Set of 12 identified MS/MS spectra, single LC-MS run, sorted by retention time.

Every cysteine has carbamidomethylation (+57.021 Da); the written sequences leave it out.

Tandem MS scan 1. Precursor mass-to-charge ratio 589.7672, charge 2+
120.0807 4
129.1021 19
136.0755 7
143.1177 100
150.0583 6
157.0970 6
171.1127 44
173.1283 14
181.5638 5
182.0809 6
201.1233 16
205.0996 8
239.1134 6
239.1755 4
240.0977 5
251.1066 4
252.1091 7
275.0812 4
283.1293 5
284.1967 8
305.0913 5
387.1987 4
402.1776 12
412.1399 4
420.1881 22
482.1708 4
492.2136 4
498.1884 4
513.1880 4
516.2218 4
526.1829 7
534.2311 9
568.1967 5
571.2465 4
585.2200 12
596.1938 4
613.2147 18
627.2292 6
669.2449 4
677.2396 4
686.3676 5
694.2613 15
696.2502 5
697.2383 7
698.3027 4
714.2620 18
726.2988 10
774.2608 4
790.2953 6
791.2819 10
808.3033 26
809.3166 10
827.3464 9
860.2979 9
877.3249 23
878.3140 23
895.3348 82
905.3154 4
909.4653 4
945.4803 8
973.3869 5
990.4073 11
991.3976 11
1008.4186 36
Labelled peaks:
y1	182.0809
y2	283.1293
y3	420.1881
y4	534.2311
y5	694.2613
y6	808.3033
y7	895.3348
y8	1008.4186
b2	171.1127
b3	284.1967
y3-H2O	402.1776
y4-H2O	516.2218
y5-NH3	677.2396
y6-H2O	790.2953
y6-NH3	791.2819
y7-H2O	877.3249
y7-NH3	878.3140
y8-H2O	990.4073
y8-NH3	991.3976
a2	143.1177
int LS-CO	173.1283
int LS	201.1233
int HT	239.1134
int NH	252.1091
int NC	275.0812
int CNH	412.1399
int CNHT	513.1880
int NCNH	526.1829
Imm-Y	136.0755
Sequence: GILSNCNHTY
Estimated probability: 0.99
Calculated monoisotopic mass: 1177.5186 Da

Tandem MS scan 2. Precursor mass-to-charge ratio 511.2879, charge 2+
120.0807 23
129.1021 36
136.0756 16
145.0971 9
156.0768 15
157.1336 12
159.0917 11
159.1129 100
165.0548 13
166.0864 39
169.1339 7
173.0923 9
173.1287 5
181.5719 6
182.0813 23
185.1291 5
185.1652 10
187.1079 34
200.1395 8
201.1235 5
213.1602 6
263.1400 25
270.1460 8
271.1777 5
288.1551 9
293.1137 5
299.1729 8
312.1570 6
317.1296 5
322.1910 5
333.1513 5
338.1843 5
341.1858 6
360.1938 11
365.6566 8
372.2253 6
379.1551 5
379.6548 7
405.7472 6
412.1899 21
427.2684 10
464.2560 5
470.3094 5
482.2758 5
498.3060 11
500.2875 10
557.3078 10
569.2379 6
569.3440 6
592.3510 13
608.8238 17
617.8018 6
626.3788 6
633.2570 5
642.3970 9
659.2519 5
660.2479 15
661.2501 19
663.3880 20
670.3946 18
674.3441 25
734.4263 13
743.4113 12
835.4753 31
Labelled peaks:
y1	166.0864
y4	464.2560
y5	592.3510
y6	663.3880
y7	734.4263
y8	835.4753
b2	187.1079
b3	288.1551
b8	743.4113
b3-H2O	270.1460
b4-H2O	341.1858
a2	159.1129
int AAK	271.1777
int QGI	299.1729
int TAAK	372.2253
int KQGI	427.2684
Imm-F	120.0807
Sequence: SVTAAKQGIF
Estimated probability: 0.99
Calculated monoisotopic mass: 1020.5604 Da

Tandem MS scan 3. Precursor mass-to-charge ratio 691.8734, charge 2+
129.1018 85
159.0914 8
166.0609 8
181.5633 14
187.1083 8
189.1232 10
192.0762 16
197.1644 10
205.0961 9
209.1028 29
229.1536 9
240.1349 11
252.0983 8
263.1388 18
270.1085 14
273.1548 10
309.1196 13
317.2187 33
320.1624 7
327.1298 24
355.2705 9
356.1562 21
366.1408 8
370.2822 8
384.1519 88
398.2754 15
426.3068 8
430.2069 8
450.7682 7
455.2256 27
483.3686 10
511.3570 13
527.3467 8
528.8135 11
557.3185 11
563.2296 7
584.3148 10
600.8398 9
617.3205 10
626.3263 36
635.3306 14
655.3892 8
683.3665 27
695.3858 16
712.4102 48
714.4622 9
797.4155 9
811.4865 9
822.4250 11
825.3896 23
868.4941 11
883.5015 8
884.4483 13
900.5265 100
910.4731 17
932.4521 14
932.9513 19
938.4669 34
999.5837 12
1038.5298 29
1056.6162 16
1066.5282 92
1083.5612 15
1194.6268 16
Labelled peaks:
y2	189.1232
y3	317.2187
y6	714.4622
y8	900.5265
y8++	450.7682
y10	1056.6162
y10++	528.8135
y11++	557.3185
y12++	600.8398
b3	270.1085
b4	327.1298
b5	384.1519
b9	825.3896
b10	938.4669
b11	1066.5282
b12	1194.6268
b13++	626.3263
y8-NH3	883.5015
b3-H2O	252.0983
b4-H2O	309.1196
b5-H2O	366.1408
b13-H2O++	617.3205
a5	356.1562
a10	910.4731
a11	1038.5298
p-NH3++	683.3665
Sequence: (-17.03)-QASGGVGERLQKGL
Estimated probability: 0.99
Calculated monoisotopic mass: 1381.7314 Da

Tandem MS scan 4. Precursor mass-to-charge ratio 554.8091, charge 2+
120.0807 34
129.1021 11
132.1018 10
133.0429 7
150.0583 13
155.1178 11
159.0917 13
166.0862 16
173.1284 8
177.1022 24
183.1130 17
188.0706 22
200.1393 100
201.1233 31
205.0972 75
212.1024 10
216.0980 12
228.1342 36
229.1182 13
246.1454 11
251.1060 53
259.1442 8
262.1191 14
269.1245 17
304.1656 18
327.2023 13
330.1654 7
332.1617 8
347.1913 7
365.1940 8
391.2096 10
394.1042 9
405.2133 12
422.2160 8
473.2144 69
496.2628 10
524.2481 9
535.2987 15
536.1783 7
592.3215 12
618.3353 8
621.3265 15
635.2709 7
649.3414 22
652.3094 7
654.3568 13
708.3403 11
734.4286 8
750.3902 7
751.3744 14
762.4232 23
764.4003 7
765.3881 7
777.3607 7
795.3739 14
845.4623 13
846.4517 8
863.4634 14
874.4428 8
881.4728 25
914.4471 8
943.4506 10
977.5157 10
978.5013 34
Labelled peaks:
y1	132.1018
y2	246.1454
y3	347.1913
y6	654.3568
b2	228.1342
b3	327.2023
b5	592.3215
b6	649.3414
b7	762.4232
b8	863.4634
b9	977.5157
y2-NH3	229.1182
y3-NH3	330.1654
y7-H2O	764.4003
y7-NH3	765.3881
b8-H2O	845.4623
b8-NH3	846.4517
a2	200.1393
a7	734.4286
int VQH	365.1940
int VQHG	422.2160
Sequence: NLVQHGITNL
Estimated probability: 0.99
Calculated monoisotopic mass: 1107.6037 Da

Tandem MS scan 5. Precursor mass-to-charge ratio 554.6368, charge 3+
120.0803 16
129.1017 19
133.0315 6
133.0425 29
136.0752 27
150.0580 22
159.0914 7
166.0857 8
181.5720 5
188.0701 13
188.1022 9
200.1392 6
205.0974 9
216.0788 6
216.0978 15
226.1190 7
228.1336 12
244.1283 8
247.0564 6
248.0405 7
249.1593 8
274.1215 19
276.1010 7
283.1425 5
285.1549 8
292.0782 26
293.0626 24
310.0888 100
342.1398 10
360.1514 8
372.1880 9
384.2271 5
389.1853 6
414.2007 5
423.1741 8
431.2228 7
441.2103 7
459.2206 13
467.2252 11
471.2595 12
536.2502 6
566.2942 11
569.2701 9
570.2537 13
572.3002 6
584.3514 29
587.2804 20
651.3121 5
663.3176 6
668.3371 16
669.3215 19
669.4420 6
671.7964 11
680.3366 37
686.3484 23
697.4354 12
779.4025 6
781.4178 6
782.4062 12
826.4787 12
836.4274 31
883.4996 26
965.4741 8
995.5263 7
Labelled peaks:
y3	467.2252
y4	566.2942
y5	680.3366
y6	779.4025
y7	836.4274
y8	965.4741
b5	584.3514
b6	697.4354
b7	826.4787
b8	883.4996
b2-NH3++	120.0803
a6	669.4420
Imm-Y	136.0752
Sequence: VRLSQLEGVNVERY
Estimated probability: 0.99
Calculated monoisotopic mass: 1660.8897 Da

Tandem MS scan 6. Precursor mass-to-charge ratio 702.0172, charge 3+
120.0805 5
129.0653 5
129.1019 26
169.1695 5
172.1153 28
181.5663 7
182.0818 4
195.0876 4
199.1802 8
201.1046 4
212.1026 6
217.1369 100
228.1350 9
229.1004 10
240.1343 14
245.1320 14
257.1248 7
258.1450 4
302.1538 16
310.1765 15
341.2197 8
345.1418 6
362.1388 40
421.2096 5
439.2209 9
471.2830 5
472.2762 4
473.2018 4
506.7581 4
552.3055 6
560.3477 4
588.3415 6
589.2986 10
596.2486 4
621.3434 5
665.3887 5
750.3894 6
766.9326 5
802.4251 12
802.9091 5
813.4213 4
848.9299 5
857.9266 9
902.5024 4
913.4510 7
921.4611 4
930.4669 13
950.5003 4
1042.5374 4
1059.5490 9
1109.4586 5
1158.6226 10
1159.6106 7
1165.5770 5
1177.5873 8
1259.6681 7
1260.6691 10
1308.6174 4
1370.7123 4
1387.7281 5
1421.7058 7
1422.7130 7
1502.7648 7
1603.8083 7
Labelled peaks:
y1	182.0818
y2	310.1765
y3	439.2209
y4	552.3055
y5	665.3887
y8	1059.5490
y9	1158.6226
y10	1259.6681
y11	1387.7281
y12	1502.7648
y13	1603.8083
y16++	930.4669
b2	245.1320
b3	302.1538
y3-H2O	421.2096
y8-NH3	1042.5374
y11-NH3	1370.7123
y14-NH3++	857.9266
y16-H2O++	921.4611
a2	217.1369
int GA	129.0653
int VQ	228.1350
int EK-H2O	240.1343
int GAQ	257.1248
int EK	258.1450
int QTD	345.1418
int QTDQ	473.2018
y10 iso1	1260.6691
Sequence: MIGAQTDQTVQEHLIEKY
Estimated probability: 0.99
Calculated monoisotopic mass: 2103.0307 Da

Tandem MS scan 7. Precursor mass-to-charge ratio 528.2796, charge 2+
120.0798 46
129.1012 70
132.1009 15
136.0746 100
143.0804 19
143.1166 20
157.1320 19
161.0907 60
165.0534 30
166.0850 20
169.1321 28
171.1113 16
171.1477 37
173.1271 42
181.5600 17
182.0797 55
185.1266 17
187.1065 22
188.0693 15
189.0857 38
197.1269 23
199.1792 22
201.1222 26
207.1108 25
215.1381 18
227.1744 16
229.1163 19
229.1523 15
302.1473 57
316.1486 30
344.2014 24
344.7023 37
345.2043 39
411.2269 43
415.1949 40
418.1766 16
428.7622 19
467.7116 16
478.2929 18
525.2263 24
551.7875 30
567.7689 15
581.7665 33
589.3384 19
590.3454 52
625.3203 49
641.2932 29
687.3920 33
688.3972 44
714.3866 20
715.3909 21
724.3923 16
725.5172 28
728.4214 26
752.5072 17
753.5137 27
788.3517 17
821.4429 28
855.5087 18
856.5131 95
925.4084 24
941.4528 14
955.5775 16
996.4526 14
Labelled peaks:
y1	132.1009
y5	625.3203
y6	724.3923
y7	821.4429
y7++	411.2269
a2	207.1108
Imm-F	120.0798
Sequence: FSPVIQDHL
Estimated probability: 0.90
Calculated monoisotopic mass: 1054.5447 Da

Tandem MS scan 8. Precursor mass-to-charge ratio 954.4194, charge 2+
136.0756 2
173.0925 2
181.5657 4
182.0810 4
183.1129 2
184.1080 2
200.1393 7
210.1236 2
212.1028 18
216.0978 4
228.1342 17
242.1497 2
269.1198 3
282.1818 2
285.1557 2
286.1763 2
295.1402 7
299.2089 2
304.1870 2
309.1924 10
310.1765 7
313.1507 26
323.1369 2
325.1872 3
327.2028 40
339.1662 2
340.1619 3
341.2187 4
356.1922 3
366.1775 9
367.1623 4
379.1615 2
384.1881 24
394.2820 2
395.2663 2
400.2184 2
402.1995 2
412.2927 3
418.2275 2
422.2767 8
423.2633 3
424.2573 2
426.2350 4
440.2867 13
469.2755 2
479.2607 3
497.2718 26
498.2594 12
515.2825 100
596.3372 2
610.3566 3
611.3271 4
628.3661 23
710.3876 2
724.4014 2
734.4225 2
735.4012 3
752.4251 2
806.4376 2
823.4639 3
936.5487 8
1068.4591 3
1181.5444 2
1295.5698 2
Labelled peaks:
y1	182.0810
b9	1068.4591
b10	1181.5444
b11	1295.5698
y3-H2O	379.1615
Imm-Y	136.0756
Sequence: KYGDINFDDLNSEQSY
Estimated probability: 0.90
Calculated monoisotopic mass: 1906.8221 Da

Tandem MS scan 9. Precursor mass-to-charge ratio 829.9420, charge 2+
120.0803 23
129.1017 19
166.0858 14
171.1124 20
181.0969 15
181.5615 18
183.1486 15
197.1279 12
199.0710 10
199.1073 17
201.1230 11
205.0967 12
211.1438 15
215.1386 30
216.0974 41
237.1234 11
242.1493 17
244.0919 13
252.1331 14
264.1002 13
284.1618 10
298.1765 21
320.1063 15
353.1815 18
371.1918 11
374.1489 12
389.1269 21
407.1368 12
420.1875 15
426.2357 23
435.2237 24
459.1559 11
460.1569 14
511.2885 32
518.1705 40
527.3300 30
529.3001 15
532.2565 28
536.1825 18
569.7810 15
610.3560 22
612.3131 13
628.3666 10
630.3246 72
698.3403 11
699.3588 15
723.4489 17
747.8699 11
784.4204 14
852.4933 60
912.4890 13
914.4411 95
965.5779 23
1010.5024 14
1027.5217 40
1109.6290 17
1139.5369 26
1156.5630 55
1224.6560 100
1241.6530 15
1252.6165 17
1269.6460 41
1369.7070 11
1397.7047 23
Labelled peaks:
y1	166.0858
y2	237.1234
y4	435.2237
b5	527.3300
b7	723.4489
b8	852.4933
b9	965.5779
b11	1109.6290
b12	1224.6560
Imm-F	120.0803
Sequence: VRSIAPVEIGSDPTAF
Estimated probability: 0.99
Calculated monoisotopic mass: 1657.8675 Da

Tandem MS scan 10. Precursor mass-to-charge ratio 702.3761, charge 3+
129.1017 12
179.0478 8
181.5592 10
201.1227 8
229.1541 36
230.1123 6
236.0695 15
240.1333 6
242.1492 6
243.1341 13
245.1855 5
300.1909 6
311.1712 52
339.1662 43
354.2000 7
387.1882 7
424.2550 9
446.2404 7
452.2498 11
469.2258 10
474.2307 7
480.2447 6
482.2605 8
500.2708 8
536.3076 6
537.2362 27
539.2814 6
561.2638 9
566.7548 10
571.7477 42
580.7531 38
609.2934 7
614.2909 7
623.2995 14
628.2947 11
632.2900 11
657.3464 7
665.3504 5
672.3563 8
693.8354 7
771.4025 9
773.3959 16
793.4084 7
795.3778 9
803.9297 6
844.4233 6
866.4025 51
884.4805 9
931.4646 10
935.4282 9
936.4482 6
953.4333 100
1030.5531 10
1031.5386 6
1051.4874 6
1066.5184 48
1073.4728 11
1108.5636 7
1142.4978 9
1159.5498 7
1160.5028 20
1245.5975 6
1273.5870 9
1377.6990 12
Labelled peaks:
y2	229.1541
y6	657.3464
y7	771.4025
y8	884.4805
b3	387.1882
b4	500.2708
b10	1108.5636
b2-H2O	240.1333
b4-H2O	482.2605
Sequence: EKELPPGVEELLNKGQDPL
Estimated probability: 0.90
Calculated monoisotopic mass: 2104.1052 Da

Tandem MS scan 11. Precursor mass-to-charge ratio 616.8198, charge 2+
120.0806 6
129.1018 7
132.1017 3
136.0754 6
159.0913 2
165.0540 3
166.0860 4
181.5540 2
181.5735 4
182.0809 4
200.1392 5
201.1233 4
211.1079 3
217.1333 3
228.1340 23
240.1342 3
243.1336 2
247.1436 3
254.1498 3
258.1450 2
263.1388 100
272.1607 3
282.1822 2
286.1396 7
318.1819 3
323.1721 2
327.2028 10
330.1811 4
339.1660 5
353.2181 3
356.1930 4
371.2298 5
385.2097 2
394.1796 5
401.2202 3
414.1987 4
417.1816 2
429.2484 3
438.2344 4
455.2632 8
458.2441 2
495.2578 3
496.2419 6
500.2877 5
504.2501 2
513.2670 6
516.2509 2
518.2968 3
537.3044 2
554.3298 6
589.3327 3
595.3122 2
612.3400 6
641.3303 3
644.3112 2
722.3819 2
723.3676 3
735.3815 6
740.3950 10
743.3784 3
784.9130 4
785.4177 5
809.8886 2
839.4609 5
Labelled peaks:
y1	166.0860
y2	263.1388
y3	394.1796
b2	228.1340
b3	327.2028
b4	455.2632
b5	554.3298
b7	740.3950
b8	839.4609
b2-NH3	211.1079
b4-NH3	438.2344
b5-NH3	537.3044
b7-H2O	722.3819
b7-NH3	723.3676
a2	200.1392
int VGE	286.1396
int QVQ	356.1930
int VGEV	385.2097
int QVGE	414.1987
int GEVM	417.1816
Imm-F	120.0806
Sequence: VQVQVGEVMPF
Estimated probability: 0.99
Calculated monoisotopic mass: 1231.6271 Da

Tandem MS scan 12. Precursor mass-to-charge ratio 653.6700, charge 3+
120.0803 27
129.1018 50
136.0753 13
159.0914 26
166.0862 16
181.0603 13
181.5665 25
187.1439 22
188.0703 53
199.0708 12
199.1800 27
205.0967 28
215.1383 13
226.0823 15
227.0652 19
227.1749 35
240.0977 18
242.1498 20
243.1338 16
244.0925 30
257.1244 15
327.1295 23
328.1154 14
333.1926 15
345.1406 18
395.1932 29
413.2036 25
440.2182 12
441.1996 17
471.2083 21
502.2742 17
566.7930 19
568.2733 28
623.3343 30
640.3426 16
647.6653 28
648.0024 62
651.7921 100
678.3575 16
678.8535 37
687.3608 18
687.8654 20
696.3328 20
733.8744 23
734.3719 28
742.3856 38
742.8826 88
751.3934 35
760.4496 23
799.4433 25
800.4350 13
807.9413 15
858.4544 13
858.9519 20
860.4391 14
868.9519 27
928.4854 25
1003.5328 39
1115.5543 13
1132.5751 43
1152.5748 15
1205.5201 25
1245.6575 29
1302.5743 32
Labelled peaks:
y1	205.0967
y2	333.1926
y6	760.4496
y8	1003.5328
y8++	502.2742
y9	1132.5751
y9++	566.7930
y10	1245.6575
y10++	623.3343
y11++	687.3608
y12++	751.3934
y13++	807.9413
y14++	858.4544
b2	244.0925
b3	345.1406
y9-NH3	1115.5543
y11-H2O++	678.3575
y11-NH3++	678.8535
y12-H2O++	742.3856
y12-NH3++	742.8826
b2-H2O	226.0823
b2-NH3	227.0652
b3-H2O	327.1295
b3-NH3	328.1154
b4-H2O	440.2182
b4-NH3	441.1996
b5-H2O	568.2733
b6-H2O	696.3328
b15-H2O++	868.9519
p-H2O+++	647.6653
p-NH3+++	648.0024
int TI-CO	187.1439
int TI	215.1383
int IQ	242.1498
int LE	243.1338
int QQ	257.1244
Imm-W	159.0914
y11++ iso1	687.8654
y14++ iso1	858.9519
Sequence: QDTIQQLENELRGTKW
Estimated probability: 0.99
Calculated monoisotopic mass: 1957.9858 Da

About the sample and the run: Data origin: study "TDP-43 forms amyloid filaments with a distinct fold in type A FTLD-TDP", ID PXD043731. Sample species: Homo sapiens. Proteins were proteolysed with chymotrypsin. The fragmentation method was HCD, and the measurements were made on Orbitrap Eclipse.